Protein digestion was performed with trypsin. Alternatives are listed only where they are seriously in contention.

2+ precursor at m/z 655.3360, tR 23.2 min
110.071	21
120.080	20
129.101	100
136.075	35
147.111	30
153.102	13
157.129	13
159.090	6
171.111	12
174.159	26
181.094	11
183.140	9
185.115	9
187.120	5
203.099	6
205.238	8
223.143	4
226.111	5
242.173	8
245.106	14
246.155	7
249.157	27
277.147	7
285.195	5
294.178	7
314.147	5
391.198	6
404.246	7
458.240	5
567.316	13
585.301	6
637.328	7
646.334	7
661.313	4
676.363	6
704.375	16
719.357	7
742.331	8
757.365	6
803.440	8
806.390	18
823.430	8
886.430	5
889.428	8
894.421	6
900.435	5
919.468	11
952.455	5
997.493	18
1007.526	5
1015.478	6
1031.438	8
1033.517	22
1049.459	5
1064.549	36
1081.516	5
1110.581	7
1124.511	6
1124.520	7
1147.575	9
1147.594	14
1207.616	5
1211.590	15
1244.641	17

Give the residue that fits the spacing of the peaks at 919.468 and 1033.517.
They sit 114.049 apart, and that matches asparagine (N) (residue mass 114.043).

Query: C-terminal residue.
Lysine, symbol K.

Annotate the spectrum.
147.111: y1 +K; 719.357: y6; 919.468: y8 +LS; 1033.517: y9 +N; 391.198: b3 +YIN; 806.390: b7; 129.101: y1-H2O; 661.313: b6-NH3; 249.157: a2; 646.334: prec-H2O^2; 136.075: imm(Y)

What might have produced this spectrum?
1. YINLSSQDLEK (0.99)

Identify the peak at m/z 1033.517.
The identity of the m/z 1033.517 peak is y9: the last 9 residues (NLSSQDLEK), charge 1+.

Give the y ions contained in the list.
y1, y6, y8 and y9.